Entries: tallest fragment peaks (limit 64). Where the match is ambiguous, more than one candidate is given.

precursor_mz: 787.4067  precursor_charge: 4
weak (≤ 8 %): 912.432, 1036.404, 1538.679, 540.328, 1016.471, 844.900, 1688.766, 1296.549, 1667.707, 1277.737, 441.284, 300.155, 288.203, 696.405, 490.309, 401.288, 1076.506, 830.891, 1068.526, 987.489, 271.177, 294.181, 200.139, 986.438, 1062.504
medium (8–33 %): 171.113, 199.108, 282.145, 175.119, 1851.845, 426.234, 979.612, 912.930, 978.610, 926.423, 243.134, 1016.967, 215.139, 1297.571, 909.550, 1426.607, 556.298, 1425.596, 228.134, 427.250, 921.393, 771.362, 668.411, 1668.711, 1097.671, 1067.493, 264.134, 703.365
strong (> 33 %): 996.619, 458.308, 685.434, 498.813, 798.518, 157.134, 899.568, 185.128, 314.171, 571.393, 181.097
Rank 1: ALELEFLDHKDDDFYPTTPTLNIGLIR 99%
Mods: none
Formula: C144H220N34O45
Error: +0.2 ppm
Share of listed intensity explained: 85%
Cleavages seen: 19 of 26
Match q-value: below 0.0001
Source protein: Succinyl-diaminopimelate desuccinylase (B9G79_17645, A0A1Z3NCR9)
Observed mass: 3145.598 Da
Stretches of unproven order: A1-L2, L7-H9, K10-D13, P16-T17
Fragment assignments: y1+ at 175.119, y2+ at 288.203, y3+ at 401.288, y4+ at 458.308, y5+ at 571.393, y6+ at 685.434, y7+ at 798.518, y8+ at 899.568, y9+ at 996.619, y9++ at 498.813, y10+ at 1097.671, b2+ at 185.128, b3+ at 314.171, b4+ at 427.250, b5+ at 556.298, b6+ at 703.365, b9+ at 1068.526, b13++ at 771.362, b14+ at 1688.766, b14++ at 844.900, b15+ at 1851.845, b15++ at 926.423, y2-NH3+ at 271.177, y4-NH3+ at 441.284, y6-NH3+ at 668.411, y9-H2O+ at 978.610, y10-H2O++ at 540.328, b17-H2O++ at 1016.471, b17-NH3++ at 1016.967, b18-NH3++ at 1067.493, a2+ at 157.134, int. IG at 171.113, int. PT-H2O at 181.097, int. PT at 199.108, int. LN-CO at 200.139, int. TL at 215.139, int. LN at 228.134, int. LE at 243.134, int. PTT-H2O at 282.145, int. PTT at 300.155, int. PTLN at 426.234, y9-H2O+ M+1 at 979.612

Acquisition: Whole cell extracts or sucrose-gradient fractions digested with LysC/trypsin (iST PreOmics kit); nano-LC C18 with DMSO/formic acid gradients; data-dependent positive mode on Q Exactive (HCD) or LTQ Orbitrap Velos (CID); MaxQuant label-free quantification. Recorded for this sample: organism: Bdellovibrio bacteriovorus; material: cells; extract: whole cell extract; method: Q Exactive, HCD, 120 min gradient. The enzyme used for digestion was trypsin. Peptide fragmentation: HCD.